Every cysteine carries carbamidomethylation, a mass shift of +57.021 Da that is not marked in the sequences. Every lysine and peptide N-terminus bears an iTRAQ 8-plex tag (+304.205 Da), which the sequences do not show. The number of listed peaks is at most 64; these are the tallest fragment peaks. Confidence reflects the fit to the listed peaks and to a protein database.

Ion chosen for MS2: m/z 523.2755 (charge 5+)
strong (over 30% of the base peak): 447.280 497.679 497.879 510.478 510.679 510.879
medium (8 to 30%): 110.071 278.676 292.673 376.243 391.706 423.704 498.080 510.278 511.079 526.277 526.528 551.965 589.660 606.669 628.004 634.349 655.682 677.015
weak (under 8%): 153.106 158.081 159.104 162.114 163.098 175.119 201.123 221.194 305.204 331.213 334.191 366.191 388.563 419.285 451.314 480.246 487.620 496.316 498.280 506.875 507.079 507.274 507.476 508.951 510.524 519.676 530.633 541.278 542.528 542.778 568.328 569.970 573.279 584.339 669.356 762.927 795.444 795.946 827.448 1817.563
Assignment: AAHM[+15.9949]DLEGITM[+15.9949]DREVKR [0.99]
PTMs: oxidation on M4 and oxidation on M11; Chemical formula: C95[13C]14H186N32[15N]2O35S2; Cleavages seen: 10 of 16; Precursor neutral mass: 2611.341 Da
Assigned peaks:
* 110.07 = immonium H
* 175.12 = y1
* 292.67 = b3^2
* 331.21 = y5^3
* 366.19 = b4^2
* 376.24 = b1
* 419.29 = a2
* 423.70 = b5^2
* 447.28 = b2
* 480.25 = b6^2
* 496.32 = y5^2
* 508.95 = y10^3
* 510.48 = prec-CH4SO^5
* 510.68 = prec-CH4SO^5+i
* 510.88 = prec-CH4SO^5+2i
* 511.08 = prec-CH4SO^5+3i
* 519.68 = prec-H2O^5
* 551.97 = y11^3
* 573.28 = b8^2
* 584.34 = b3
* 589.66 = y12^3
* 628.00 = y13^3
* 669.36 = y8-NH3^2
* 677.02 = y14^3
* 762.93 = y10^2
* 795.44 = y11-CH4SO^2
* 795.95 = y11-CH4SO^2+i
* 827.45 = y11^2

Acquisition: The biological material was derived from Phaeodactylum tricornutum. Recorded for this sample: material: cells; fraction: fraction 1. Acquisition was done on LTQ Orbitrap Velos.